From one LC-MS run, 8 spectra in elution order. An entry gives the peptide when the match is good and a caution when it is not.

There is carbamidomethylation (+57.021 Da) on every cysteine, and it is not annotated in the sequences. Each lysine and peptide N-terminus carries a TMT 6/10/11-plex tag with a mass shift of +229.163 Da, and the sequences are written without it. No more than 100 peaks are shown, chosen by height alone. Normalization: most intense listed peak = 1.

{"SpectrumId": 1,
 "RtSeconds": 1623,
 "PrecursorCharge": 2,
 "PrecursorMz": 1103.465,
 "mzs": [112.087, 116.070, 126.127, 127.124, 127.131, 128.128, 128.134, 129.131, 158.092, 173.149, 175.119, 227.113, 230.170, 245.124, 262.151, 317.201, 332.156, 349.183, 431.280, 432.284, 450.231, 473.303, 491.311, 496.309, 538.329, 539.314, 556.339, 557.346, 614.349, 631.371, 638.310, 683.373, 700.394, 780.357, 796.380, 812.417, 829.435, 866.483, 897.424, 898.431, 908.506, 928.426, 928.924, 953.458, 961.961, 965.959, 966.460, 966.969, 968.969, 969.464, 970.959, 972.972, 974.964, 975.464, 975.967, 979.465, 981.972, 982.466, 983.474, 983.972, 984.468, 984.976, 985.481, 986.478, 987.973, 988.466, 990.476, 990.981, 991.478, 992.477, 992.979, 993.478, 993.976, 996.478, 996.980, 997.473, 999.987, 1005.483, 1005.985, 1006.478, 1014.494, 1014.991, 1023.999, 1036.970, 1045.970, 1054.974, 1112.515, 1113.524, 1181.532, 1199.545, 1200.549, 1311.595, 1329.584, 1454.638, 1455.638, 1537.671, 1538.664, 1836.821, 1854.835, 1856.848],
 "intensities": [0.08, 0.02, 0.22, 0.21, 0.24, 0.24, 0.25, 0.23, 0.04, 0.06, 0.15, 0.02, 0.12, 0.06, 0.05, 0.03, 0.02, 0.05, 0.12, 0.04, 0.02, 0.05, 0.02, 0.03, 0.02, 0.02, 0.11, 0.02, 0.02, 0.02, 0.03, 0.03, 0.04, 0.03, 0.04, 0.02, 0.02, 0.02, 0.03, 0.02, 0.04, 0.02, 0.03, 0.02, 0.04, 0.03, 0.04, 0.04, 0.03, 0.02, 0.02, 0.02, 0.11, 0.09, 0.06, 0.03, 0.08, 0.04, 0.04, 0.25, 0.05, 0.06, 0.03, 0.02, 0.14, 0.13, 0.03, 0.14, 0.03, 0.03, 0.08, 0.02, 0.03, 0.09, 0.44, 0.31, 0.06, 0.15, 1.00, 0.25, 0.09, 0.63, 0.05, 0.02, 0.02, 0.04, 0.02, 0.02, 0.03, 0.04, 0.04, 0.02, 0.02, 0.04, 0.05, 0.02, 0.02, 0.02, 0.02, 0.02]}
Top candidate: SRT(+79.97)GSES(+79.97)SQTGTSTTSSR - 55% or SRTGS(+79.97)ES(+79.97)SQTGTSTTSSR - 25% or SRT(+79.97)GSESS(+79.97)QTGTSTTSSR - 10%
Positional isomers that this scan does not fully resolve.
Interpreted peaks under the best match: 112.09 = imm. R-NH3, 126.13 = reporter, 127.12 = reporter, 127.13 = reporter, 128.13 = reporter, 128.13 = reporter, 129.13 = reporter, 158.09 = y1-NH3, 175.12 = y1, 230.17 = whole tag, 245.12 = y2-NH3, 262.15 = y2, 317.20 = b1, 332.16 = y3-NH3, 349.18 = y3, 450.23 = y4, 473.30 = b2, 556.34 = b3-H3PO4, 557.35 = b3-H3PO4+i, 638.31 = y6, 700.39 = b5-H3PO4, 780.36 = b5-H2O, 796.38 = y8, 829.44 = b6-H3PO4, 897.42 = y9, 898.43 = y9+i, 1112.52 = y11, 1113.52 = y11+i, 1181.53 = y12-H3PO4, 1454.64 = y15-H3PO4, 1455.64 = y15-H3PO4+i

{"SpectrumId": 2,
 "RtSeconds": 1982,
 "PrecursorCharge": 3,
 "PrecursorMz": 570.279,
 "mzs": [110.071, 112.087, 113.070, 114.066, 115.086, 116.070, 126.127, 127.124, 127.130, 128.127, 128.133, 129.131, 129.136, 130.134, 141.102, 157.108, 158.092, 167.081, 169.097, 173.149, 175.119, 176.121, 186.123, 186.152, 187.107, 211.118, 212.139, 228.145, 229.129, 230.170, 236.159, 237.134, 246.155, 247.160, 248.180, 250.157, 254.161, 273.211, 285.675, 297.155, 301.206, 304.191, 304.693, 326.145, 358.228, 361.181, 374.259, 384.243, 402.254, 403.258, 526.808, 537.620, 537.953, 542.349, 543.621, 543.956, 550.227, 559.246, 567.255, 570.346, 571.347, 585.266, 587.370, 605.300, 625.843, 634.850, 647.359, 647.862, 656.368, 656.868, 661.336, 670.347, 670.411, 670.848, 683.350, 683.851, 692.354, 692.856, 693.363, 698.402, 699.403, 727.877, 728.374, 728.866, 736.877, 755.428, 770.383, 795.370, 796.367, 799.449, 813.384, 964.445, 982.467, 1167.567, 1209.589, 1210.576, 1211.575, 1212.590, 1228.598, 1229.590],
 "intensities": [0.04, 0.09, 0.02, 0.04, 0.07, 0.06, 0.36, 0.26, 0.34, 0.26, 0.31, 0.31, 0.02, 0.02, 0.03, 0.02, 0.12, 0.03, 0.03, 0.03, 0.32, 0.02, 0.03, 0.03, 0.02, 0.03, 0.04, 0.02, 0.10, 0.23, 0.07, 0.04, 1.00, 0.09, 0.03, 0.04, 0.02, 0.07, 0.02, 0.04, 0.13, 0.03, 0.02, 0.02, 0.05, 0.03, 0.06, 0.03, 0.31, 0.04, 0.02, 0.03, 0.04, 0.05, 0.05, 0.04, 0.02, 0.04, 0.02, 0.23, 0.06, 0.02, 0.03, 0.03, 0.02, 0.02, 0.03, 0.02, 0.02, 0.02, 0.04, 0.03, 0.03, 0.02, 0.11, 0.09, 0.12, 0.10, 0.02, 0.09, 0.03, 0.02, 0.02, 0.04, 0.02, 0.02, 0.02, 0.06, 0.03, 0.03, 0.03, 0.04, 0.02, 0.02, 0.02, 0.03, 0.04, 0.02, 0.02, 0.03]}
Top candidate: ATPAQTPRS(+79.97)EDAR - 85% or ATPAQT(+79.97)PRSEDAR - 15%
Positional isomers that this scan does not fully resolve.
Modifications: phosphorylation on S9
Order taken from the database: P3-Q5, P7-R8, S9-E10
Interpreted peaks under the best match: 112.09 = imm. R-NH3, 126.13 = reporter, 127.12 = reporter, 127.13 = reporter, 128.13 = reporter, 128.13 = reporter, 129.13 = reporter, 129.14 = reporter, 130.13 = reporter, 141.10 = int PA-CO, 157.11 = y1-H2O, 158.09 = y1-NH3, 169.10 = int PA, 175.12 = y1, 176.12 = y1+i, 228.15 = y2-H2O, 229.13 = y2-NH3, 230.17 = whole tag, 246.16 = y2, 247.16 = y2+i, 254.16 = int PR, 273.21 = a1, 297.16 = int PAQ, 301.21 = b1, 361.18 = y3, 374.26 = a2, 384.24 = b2-H2O, 402.25 = b2, 403.26 = b2+i, 526.81 = b8²⁺, 537.62 = precursor-H3PO4³⁺, 537.95 = precursor-H3PO4³⁺+i, 559.25 = y5-H3PO4, 605.30 = y11-H3PO4²⁺, 670.41 = a5, 683.35 = b11-H3PO4²⁺, 683.85 = b11-H3PO4²⁺+i, 698.40 = b5, 699.40 = b5+i, 799.45 = b6, 1209.59 = y11-H3PO4

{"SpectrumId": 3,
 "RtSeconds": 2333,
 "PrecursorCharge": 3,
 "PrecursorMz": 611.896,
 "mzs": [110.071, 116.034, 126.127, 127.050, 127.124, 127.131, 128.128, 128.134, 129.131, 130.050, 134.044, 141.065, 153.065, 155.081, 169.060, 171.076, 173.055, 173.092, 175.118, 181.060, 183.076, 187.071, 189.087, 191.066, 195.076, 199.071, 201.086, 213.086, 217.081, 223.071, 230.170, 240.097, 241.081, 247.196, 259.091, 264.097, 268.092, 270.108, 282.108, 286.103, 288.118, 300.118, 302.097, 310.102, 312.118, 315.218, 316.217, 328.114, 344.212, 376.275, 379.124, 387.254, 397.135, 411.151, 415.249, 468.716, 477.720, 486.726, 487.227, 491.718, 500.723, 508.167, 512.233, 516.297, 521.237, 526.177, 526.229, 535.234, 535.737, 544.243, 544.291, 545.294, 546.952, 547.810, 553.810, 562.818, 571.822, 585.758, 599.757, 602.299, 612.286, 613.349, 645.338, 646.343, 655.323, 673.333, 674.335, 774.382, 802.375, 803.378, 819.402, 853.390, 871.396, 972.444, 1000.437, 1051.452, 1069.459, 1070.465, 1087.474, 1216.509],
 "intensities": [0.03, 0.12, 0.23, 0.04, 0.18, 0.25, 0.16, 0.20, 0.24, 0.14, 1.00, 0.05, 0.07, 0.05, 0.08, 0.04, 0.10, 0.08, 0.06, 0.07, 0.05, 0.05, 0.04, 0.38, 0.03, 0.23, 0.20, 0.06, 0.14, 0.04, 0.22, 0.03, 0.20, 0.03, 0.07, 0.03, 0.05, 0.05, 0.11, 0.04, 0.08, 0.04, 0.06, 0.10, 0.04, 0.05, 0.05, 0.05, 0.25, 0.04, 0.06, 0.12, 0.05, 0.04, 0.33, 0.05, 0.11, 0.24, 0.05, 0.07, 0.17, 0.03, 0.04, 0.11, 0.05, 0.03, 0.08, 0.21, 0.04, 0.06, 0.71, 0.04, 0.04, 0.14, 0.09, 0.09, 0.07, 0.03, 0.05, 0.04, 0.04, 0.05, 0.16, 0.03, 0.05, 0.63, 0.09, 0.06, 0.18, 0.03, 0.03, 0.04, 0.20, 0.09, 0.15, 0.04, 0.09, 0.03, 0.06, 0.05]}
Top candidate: NAEEES(+79.97)ESEAEEGD - 99%
Modifications: phosphorylation on S6
Order taken from the database: S6-E12
Interpreted peaks: 116.03 = y1-H2O, 126.13 = reporter, 127.12 = reporter, 127.13 = reporter, 128.13 = reporter, 128.13 = reporter, 129.13 = reporter, 134.04 = y1, 169.06 = int EG-H2O, 173.06 = y2-H2O, 173.09 = int AE-CO, 183.08 = int AE-H2O, 187.07 = int EG, 189.09 = int ES-CO, 191.07 = y2, 199.07 = int ES-H2O, 201.09 = int AE, 217.08 = int ES, 230.17 = whole tag, 241.08 = int EE-H2O, 259.09 = int EE, 270.11 = int SEA-H2O, 288.12 = int SEA, 302.10 = y3-H2O, 316.22 = a1, 344.21 = b1, 387.25 = a2, 415.25 = b2, 516.30 = a3, 544.29 = b3, 545.29 = b3+i, 645.34 = a4, 646.34 = a4+i, 655.32 = b4-H2O, 673.33 = b4, 674.34 = b4+i, 774.38 = a5, 802.38 = b5, 803.38 = b5+i, 871.40 = b6-H3PO4, 1000.44 = b7-H3PO4, 1087.47 = b8-H3PO4, 1216.51 = b9-H3PO4

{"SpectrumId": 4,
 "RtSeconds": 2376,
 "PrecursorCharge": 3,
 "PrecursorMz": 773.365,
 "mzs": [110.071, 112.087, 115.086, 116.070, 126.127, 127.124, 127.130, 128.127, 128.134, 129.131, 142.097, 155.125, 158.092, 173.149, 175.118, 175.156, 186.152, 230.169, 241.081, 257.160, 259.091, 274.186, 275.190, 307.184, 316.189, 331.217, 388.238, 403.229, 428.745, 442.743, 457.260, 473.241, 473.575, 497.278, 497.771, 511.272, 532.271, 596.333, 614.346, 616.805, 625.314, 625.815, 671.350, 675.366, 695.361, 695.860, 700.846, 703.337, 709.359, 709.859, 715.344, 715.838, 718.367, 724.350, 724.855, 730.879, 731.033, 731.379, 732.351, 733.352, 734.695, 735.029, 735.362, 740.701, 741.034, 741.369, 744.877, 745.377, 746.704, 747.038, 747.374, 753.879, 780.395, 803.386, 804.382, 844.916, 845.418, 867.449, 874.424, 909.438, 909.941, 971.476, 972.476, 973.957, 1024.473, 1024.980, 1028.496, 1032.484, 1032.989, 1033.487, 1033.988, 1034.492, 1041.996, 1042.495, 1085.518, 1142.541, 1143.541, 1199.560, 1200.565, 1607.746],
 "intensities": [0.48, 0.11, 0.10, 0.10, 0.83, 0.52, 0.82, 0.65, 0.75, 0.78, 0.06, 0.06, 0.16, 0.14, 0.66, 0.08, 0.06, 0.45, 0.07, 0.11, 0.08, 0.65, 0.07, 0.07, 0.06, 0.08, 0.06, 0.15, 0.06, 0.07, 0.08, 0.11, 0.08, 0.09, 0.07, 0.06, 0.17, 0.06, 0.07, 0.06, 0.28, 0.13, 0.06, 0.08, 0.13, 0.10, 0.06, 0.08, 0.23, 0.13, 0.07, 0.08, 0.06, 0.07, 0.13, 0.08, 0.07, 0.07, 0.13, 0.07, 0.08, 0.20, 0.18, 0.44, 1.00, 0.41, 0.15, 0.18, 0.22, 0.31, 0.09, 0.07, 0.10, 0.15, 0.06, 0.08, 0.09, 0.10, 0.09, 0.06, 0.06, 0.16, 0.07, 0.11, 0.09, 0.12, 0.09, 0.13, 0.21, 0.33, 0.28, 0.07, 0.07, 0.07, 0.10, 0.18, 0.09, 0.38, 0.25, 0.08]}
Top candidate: TGS(+79.97)RPSSHGGGGPAAAEEEVR - 35% or TGSRPSS(+79.97)HGGGGPAAAEEEVR - 35% or TGSRPS(+79.97)SHGGGGPAAAEEEVR - 25%
Positional isomers that this scan does not fully resolve.
Interpreted peaks under the best match: 110.07 = imm. H, 112.09 = imm. R-NH3, 126.13 = reporter, 127.12 = reporter, 127.13 = reporter, 128.13 = reporter, 128.13 = reporter, 129.13 = reporter, 158.09 = y1-NH3, 175.12 = y1, 230.17 = whole tag, 241.08 = int EE-H2O, 257.16 = y2-NH3, 259.09 = int EE, 274.19 = y2, 275.19 = y2+i, 307.18 = b4-H3PO4²⁺, 331.22 = b1, 388.24 = b2, 403.23 = y3, 442.74 = b7-H3PO4²⁺, 457.26 = b3-H3PO4, 511.27 = b8-H3PO4²⁺, 532.27 = y4, 625.31 = b12-H3PO4²⁺, 625.82 = b12-H3PO4²⁺+i, 709.36 = b14-H3PO4²⁺, 709.86 = b14-H3PO4²⁺+i, 732.35 = y6, 733.35 = y6+i, 740.70 = precursor-H3PO4³⁺, 741.03 = precursor-H3PO4³⁺+i, 741.37 = precursor-H3PO4³⁺+2i, 744.88 = b15-H3PO4²⁺, 745.38 = b15-H3PO4²⁺+i, 780.40 = b16-H3PO4²⁺, 803.39 = y7, 804.38 = y7+i, 844.92 = b17-H3PO4²⁺, 845.42 = b17-H3PO4²⁺+i, 874.42 = y8, 909.44 = b18-H3PO4²⁺, 909.94 = b18-H3PO4²⁺+i, 971.48 = y9, 972.48 = y9+i, 973.96 = b19-H3PO4²⁺, 1028.50 = y10, 1085.52 = y11, 1142.54 = y12, 1143.54 = y12+i, 1199.56 = y13, 1200.57 = y13+i, 1607.75 = y17

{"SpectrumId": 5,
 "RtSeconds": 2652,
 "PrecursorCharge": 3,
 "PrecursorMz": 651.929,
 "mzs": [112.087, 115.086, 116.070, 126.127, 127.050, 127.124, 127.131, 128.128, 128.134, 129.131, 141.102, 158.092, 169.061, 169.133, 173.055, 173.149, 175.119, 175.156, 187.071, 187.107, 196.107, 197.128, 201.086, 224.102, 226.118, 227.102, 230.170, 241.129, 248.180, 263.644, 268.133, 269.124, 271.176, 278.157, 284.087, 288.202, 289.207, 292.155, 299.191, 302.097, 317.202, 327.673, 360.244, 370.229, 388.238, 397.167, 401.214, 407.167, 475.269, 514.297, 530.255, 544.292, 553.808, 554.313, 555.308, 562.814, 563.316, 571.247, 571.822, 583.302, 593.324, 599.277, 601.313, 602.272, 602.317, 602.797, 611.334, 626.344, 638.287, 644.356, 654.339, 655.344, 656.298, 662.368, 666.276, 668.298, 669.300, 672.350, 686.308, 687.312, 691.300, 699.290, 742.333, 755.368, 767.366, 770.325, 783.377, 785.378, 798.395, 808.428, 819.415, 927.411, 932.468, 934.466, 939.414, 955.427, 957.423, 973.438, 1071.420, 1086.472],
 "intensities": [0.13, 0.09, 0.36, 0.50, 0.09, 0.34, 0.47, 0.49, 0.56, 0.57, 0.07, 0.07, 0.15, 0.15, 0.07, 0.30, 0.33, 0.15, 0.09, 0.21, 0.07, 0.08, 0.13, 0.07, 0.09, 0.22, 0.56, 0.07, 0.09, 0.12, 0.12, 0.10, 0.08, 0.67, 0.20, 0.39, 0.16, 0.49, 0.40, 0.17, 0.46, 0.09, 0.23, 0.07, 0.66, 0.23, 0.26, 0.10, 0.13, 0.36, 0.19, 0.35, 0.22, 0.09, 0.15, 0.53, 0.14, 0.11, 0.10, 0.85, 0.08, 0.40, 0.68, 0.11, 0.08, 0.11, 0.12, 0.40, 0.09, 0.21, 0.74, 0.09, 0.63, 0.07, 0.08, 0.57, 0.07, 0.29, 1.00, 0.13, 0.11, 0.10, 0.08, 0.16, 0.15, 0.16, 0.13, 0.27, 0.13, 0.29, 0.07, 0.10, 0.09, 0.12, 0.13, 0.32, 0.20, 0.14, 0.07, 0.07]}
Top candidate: SASS(+79.97)GAEGDVSS(+79.97)EREP - 85% or SASS(+79.97)GAEGDVS(+79.97)SEREP - 10%
Positional isomers that this scan does not fully resolve.
Modifications: phosphorylation on S4 and phosphorylation on S12
Order taken from the database: S4-G5, E7-D9, V10-S12, R14-E15
Interpreted peaks under the best match: 112.09 = imm. R-NH3, 116.07 = y1, 126.13 = reporter, 127.12 = reporter, 127.13 = reporter, 128.13 = reporter, 128.13 = reporter, 129.13 = reporter, 227.10 = y2-H2O, 230.17 = whole tag, 284.09 = int EGD-H2O, 302.10 = int EGD, 317.20 = b1, 360.24 = a2, 370.23 = b2-H2O, 388.24 = b2, 401.21 = y3, 475.27 = b3, 530.26 = y4, 544.29 = b4-H3PO4, 599.28 = y5-H3PO4, 601.31 = b5-H3PO4, 602.32 = b5-H3PO4+i, 672.35 = b6-H3PO4, 686.31 = y6-H3PO4, 687.31 = y6-H3PO4+i, 699.29 = b5, 742.33 = a6, 770.33 = b6, 785.38 = y7-H3PO4, 957.42 = y9-H3PO4, 973.44 = b9-H3PO4, 1071.42 = b9, 1086.47 = y10-H3PO4

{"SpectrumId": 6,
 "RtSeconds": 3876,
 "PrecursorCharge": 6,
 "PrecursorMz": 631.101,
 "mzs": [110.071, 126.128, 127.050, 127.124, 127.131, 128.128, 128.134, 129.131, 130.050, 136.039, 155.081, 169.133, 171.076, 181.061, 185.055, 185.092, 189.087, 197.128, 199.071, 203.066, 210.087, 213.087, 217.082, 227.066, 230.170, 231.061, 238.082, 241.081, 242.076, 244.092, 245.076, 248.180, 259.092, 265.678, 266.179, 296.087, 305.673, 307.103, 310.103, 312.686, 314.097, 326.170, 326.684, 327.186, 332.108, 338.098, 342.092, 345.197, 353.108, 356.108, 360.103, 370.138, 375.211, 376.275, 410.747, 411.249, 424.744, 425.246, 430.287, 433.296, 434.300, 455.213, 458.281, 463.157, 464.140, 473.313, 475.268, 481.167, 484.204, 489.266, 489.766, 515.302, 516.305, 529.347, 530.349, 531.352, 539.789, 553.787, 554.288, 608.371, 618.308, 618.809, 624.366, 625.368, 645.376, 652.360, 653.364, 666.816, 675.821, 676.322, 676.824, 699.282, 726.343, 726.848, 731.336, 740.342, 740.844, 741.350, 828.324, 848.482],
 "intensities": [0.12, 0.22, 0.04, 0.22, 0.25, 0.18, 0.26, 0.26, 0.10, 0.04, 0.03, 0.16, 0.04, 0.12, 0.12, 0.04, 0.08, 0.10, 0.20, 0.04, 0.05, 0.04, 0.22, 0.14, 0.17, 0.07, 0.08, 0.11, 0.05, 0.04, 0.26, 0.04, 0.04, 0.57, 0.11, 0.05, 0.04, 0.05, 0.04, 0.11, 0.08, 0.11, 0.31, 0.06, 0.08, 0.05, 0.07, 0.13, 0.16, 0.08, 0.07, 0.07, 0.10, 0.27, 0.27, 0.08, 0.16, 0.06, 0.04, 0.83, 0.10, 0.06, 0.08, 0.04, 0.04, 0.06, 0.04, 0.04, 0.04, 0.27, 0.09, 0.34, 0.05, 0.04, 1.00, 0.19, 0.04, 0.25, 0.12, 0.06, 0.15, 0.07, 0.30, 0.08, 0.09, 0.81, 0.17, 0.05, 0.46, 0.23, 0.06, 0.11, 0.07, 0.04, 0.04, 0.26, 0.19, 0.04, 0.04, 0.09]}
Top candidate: DLGHPVEEEDELES(+79.97)GDQEDEDDESEDPGK - 80% or DLGHPVEEEDELESGDQEDEDDES(+79.97)EDPGK - 15%
Positional isomers that this scan does not fully resolve.
Interpreted peaks under the best match: 110.07 = imm. H, 126.13 = reporter, 127.12 = reporter, 127.13 = reporter, 128.13 = reporter, 128.13 = reporter, 129.13 = reporter, 155.08 = int PG, 169.13 = int PV-CO, 185.09 = int DP-CO, 189.09 = int ES-CO, 197.13 = int PV, 199.07 = int ES-H2O, 203.07 = int DD-CO, 213.09 = int DP, 217.08 = int ES, 227.07 = int ED-H2O, 230.17 = whole tag, 231.06 = int DD, 241.08 = int EE-H2O, 244.09 = int DQ, 245.08 = int ED, 259.09 = int EE, 265.68 = y3²⁺, 266.18 = y3²⁺+i, 314.10 = int DES-H2O, 326.17 = int PVE, 326.68 = b4²⁺, 327.19 = b4²⁺+i, 332.11 = int DES, 342.09 = int DED-H2O, 345.20 = b1, 360.10 = int DED, 375.21 = b5²⁺, 376.28 = y1, 424.74 = b6²⁺, 425.25 = b6²⁺+i, 430.29 = a2, 433.30 = y2, 434.30 = y2+i, 455.21 = int PVEE, 458.28 = b2, 489.27 = b7²⁺, 489.77 = b7²⁺+i, 515.30 = b3, 516.31 = b3+i, 530.35 = y3, 531.35 = y3+i, 553.79 = b8²⁺, 554.29 = b8²⁺+i, 618.31 = b9²⁺, 618.81 = b9²⁺+i, 624.37 = a4, 625.37 = a4+i, 645.38 = y4, 652.36 = b4, 653.36 = b4+i, 666.82 = b10-H2O²⁺, 675.82 = b10²⁺, 676.32 = b10²⁺+i, 676.82 = b10²⁺+2i, 699.28 = int PVEEED, 731.34 = b11-H2O²⁺, 740.34 = b11²⁺, 740.84 = b11²⁺+i, 741.35 = b11²⁺+2i, 848.48 = b6

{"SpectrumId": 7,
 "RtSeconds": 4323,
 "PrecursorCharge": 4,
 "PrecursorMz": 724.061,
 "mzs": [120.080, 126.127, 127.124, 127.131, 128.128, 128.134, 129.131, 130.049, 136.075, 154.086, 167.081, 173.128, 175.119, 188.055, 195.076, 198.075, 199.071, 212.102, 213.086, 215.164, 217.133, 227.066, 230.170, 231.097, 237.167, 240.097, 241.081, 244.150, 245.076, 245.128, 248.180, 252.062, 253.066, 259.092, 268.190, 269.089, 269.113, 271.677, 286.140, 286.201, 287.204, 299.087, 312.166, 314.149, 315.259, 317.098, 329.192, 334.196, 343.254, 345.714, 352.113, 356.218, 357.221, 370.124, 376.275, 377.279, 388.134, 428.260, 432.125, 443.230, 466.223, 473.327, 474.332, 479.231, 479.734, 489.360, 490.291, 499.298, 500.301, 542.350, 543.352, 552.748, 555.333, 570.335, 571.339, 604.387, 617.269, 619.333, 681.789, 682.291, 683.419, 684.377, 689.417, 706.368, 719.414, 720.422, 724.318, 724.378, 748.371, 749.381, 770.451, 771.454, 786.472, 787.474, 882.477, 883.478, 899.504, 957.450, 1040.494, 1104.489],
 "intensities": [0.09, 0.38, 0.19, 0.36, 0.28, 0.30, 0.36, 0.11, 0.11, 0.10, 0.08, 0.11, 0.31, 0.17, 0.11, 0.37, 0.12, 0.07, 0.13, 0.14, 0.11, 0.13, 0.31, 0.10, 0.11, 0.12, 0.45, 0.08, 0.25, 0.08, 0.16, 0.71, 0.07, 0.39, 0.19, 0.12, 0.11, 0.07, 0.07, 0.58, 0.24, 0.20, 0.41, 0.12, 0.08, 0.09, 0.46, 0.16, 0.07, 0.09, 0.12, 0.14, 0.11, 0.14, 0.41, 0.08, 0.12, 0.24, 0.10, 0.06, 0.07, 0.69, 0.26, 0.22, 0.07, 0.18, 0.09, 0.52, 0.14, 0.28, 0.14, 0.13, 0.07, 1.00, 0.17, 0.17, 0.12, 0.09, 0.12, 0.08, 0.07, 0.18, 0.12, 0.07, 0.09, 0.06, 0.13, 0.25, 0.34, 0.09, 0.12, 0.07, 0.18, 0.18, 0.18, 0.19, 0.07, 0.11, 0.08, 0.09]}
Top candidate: IM(+15.99)EETS(+79.97)GM(+15.99)EEEEEEESIAAVPGR - 90% or IM(+15.99)EET(+79.97)SGM(+15.99)EEEEEEESIAAVPGR - 5%
Positional isomers that this scan does not fully resolve.
Modifications: oxidation on M2, phosphorylation on S6 and oxidation on M8
Order taken from the database: T5-E15, P21-G22
Interpreted peaks under the best match: 126.13 = reporter, 127.12 = reporter, 127.13 = reporter, 128.13 = reporter, 128.13 = reporter, 129.13 = reporter, 175.12 = y1, 230.17 = whole tag, 312.17 = y3-NH3, 315.26 = a1, 329.19 = y3, 343.25 = b1, 370.12 = int EEE-H2O, 388.13 = int EEE, 428.26 = y4, 490.29 = b2, 499.30 = y5, 500.30 = y5+i, 555.33 = b3-CH4SO, 570.34 = y6, 571.34 = y6+i, 619.33 = b3, 683.42 = y7, 684.38 = b4-CH4SO, 748.37 = b4, 749.38 = b4+i, 770.45 = y8, 771.45 = y8+i

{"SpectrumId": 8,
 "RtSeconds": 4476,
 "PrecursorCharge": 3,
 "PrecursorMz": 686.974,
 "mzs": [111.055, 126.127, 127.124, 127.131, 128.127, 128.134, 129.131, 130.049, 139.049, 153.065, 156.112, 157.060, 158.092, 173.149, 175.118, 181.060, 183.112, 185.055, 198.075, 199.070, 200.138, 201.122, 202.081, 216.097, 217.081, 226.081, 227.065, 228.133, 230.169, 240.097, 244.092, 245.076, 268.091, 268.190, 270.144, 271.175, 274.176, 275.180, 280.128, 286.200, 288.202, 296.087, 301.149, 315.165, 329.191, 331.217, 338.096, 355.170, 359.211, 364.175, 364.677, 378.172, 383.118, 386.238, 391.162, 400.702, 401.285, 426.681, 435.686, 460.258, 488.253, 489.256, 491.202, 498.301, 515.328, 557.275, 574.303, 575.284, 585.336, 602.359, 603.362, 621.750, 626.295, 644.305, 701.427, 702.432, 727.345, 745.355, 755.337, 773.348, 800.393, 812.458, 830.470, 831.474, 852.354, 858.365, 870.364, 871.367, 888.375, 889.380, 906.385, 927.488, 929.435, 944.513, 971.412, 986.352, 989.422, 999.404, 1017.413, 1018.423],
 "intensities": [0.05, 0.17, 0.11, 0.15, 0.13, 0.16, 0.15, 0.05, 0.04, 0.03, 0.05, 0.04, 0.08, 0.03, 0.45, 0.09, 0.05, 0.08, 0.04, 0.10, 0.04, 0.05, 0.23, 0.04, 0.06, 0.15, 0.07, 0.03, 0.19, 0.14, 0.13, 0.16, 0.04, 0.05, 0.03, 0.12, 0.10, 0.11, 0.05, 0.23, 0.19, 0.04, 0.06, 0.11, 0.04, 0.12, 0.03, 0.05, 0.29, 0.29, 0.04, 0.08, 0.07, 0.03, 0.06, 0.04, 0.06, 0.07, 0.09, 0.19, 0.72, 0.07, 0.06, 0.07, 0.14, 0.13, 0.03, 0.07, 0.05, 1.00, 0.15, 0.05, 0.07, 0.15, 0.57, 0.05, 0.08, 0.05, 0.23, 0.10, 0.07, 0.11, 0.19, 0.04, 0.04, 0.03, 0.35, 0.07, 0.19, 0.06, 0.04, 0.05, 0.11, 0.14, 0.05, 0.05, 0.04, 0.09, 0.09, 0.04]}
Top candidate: EESS(+79.97)EDENEVSNILR - 95%
Modifications: phosphorylation on S4
Order taken from the database: S4-D6
Interpreted peaks: 126.13 = reporter, 127.12 = reporter, 127.13 = reporter, 128.13 = reporter, 128.13 = reporter, 129.13 = reporter, 158.09 = y1-NH3, 175.12 = y1, 199.07 = int ES-H2O, 200.14 = int NI-CO, 202.08 = int SN, 216.10 = int EN-CO, 217.08 = int ES, 226.08 = int EN-H2O, 227.07 = int ED-H2O, 228.13 = int NI, 230.17 = whole tag, 244.09 = int EN, 245.08 = int ED, 271.18 = y2-NH3, 288.20 = y2, 301.15 = int VSN, 315.17 = int SNI, 331.22 = a1, 359.21 = b1, 401.29 = y3, 460.26 = a2, 488.25 = b2, 489.26 = b2+i, 498.30 = y4-NH3, 515.33 = y4, 557.28 = b3-H2O, 575.28 = b3, 585.34 = y5-NH3, 602.36 = y5, 603.36 = y5+i, 644.31 = b4-H3PO4, 701.43 = y6, 702.43 = y6+i, 773.35 = b5-H3PO4, 812.46 = y7-H2O, 830.47 = y7, 831.47 = y7+i, 888.38 = b6-H3PO4, 889.38 = b6-H3PO4+i, 927.49 = y8-NH3, 944.51 = y8, 986.35 = b6, 1017.41 = b7-H3PO4, 1018.42 = b7-H3PO4+i

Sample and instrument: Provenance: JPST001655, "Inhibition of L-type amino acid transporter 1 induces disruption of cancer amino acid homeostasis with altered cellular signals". Sampled organism(s): Homo sapiens. Sample conditions: material: biliary tract cancer cells; strain: KKU-100; time: 15 min; extract: Fe(III)-IMAC phosphopeptide enrichment. Digestion of the proteins employed trypsin. Source instrument: Q Exactive.